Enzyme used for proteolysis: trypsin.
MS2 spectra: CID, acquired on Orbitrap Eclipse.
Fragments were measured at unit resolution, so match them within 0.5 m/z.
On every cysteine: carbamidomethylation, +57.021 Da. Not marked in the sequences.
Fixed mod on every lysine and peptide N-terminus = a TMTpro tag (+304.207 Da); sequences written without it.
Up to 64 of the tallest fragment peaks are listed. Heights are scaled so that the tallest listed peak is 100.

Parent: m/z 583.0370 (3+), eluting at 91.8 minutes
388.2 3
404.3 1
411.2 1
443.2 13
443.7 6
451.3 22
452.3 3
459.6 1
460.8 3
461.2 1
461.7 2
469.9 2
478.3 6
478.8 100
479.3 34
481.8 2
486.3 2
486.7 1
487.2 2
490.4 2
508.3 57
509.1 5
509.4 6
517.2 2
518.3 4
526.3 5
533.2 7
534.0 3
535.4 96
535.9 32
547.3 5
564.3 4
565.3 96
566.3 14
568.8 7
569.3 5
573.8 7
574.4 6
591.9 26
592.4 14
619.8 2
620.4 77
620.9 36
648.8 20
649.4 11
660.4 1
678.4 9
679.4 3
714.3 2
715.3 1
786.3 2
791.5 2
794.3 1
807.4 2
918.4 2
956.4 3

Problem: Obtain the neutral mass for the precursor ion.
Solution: Neutral mass: 1746.089 Da; formula: (m/z − 1.00728) × 3.

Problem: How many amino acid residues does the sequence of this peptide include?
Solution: It has 12 residues.

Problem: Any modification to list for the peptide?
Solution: No, nothing to report.

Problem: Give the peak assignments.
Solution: 451.3 -> y1, 508.3 -> y2, 565.3 -> y3, 678.4 -> y4, 443.2 -> b6^2, 956.4 -> b7, 478.8 -> b7^2, 535.4 -> b8^2, 591.9 -> b9^2, 620.4 -> b10^2, 648.8 -> b11^2, 490.4 -> y2-H2O, 547.3 -> y3-H2O, 452.3 -> y1 M+1, 509.1 -> y2 M+1, 566.3 -> y3 M+1, 679.4 -> y4 M+1

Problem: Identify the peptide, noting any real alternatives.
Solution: APLAEVALLGGK
Reliability: confident

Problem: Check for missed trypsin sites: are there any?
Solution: Zero.

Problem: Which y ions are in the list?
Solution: y1, y2, y3 and y4.

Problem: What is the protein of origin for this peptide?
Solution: Probable cytosol aminopeptidase (pepA, A0A291Q6F0), residues 164 to 175.